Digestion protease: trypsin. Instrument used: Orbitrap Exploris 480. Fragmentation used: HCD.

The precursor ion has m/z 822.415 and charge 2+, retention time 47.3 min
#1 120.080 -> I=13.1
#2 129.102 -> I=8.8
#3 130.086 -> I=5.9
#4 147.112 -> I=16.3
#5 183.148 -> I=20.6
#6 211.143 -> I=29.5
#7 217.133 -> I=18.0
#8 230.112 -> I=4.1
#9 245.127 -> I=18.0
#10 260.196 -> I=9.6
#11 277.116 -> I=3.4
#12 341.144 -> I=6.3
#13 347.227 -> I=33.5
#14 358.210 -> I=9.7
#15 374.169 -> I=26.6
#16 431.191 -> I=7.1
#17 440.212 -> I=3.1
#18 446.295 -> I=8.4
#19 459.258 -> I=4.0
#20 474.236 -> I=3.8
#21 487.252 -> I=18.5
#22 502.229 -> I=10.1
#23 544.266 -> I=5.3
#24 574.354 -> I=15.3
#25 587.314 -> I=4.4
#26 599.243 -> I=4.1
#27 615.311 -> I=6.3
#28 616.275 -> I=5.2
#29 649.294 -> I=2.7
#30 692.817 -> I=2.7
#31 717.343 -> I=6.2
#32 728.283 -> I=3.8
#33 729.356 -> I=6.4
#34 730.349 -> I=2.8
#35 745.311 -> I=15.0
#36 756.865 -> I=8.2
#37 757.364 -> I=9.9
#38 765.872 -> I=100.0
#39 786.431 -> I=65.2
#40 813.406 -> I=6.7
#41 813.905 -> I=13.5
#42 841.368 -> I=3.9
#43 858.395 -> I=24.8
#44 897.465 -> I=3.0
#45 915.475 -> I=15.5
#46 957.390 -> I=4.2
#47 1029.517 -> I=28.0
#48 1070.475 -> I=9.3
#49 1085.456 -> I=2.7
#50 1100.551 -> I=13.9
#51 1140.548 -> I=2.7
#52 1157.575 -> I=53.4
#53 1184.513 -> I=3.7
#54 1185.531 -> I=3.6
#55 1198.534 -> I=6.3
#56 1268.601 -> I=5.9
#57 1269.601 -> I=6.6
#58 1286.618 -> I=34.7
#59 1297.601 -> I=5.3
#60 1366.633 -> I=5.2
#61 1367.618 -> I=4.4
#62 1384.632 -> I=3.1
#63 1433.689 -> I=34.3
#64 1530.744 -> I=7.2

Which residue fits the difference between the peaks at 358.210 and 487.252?
The gap is 129.042, which matches glutamate (E), residue mass 129.043.

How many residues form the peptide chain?
Residue count: 15.

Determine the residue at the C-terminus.
It is lysine (K).

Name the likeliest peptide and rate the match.
IPFEGANEPDQVSLK [very high, 99%]

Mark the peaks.
- 765.87: y14^2+
- 786.43: y7
- 1157.58: y11
- 1286.62: y12
- 1433.69: y13
- 347.23: y3
- 211.14: b2
- 1029.52: y9
- 374.17: int. PFE
- 858.40: b8
- 183.15: a2
- 487.25: b4
- 217.13: int. PF-CO
- 245.13: int. PF
- 147.11: y1
- 915.48: y8
- 574.35: y5
- 1100.55: y10
- 813.91: p-NH3^2+
- 120.08: Imm-F
- 502.23: int. PFEGA
- 757.36: y14-NH3^2+
- 358.21: b3
- 260.20: y2
- 1070.48: b10
- 129.10: y1-H2O
- 446.30: y4
- 756.87: y14-H2O^2+
- 1530.74: y14
- 431.19: int. PFEG
- 813.41: p-H2O^2+
- 1269.60: y12-NH3
- 729.36: b7
- 615.31: b6
- 341.14: int. NEP
- 1198.53: b11
- 717.34: y13^2+
- 130.09: y1-NH3
- 1268.60: y12-H2O
- 1297.60: b12
- 1366.63: b13-H2O
- 587.31: a6
- 1367.62: b13-NH3
- 459.26: a4
- 841.37: b8-NH3
- 277.12: int. FE
- 440.21: int. PDQV
- 1384.63: b13
- 897.47: y8-H2O
- 1140.55: y11-NH3

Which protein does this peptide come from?
VIP peptides (VIP, P01282), residues 41 to 55.

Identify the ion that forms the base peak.
The signal at m/z 765.872 corresponds to y14^2+, namely the last 14 residues (PFEGANEPDQVSLK), charge 2+.

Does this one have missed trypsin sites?
Missed cleavages: none.